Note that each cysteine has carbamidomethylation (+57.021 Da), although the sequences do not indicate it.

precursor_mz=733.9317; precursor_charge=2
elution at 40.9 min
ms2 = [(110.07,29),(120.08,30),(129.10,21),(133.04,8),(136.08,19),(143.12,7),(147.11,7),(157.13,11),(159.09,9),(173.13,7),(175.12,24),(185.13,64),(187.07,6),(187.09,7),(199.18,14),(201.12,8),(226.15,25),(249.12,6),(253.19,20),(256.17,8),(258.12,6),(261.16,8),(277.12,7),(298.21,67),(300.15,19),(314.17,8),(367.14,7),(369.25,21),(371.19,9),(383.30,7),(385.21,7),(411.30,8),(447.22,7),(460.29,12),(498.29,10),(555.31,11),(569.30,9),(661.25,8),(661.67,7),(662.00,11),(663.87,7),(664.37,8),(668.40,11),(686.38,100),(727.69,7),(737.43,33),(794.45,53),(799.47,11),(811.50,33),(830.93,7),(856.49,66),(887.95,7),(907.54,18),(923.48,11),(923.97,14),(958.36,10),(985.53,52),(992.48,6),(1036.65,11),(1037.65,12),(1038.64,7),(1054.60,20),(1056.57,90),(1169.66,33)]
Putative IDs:
  IAIIAEGIPEALTR: 99%
Calculated monoisotopic mass: 1465.8504 Da; Precursor error: -1.1 ppm; Protein match: ATP-citrate synthase (ACLY, P53396); Organism: Homo sapiens; Precursor neutral mass: 1465.849 Da; Residues whose order the peaks leave open: I1-A2, P9-E10, A11-T13
Identified fragments:
a2 157.13
y1 175.12
b2 185.13
int(EG) 187.07
b3 298.21
int(EGI) 300.15
int(IAE) 314.17
int(AIIA) 369.25
int(IAEG) 371.19
a4 383.30
b4 411.30
y4 460.29
b7 668.40
y6 686.38
y7 799.47
y8 856.49
y9 985.53
y10 1056.57
y11 1169.66

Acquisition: Organism(s): Homo sapiens. Recorded for this sample: run type: fraction series; strain: Hep3B; material: cells; health: hepatocellular carcinoma; method: Q Exactive, data-dependent LC-MS/MS; fraction: fraction 12. The spectra were recorded with HCD fragmentation.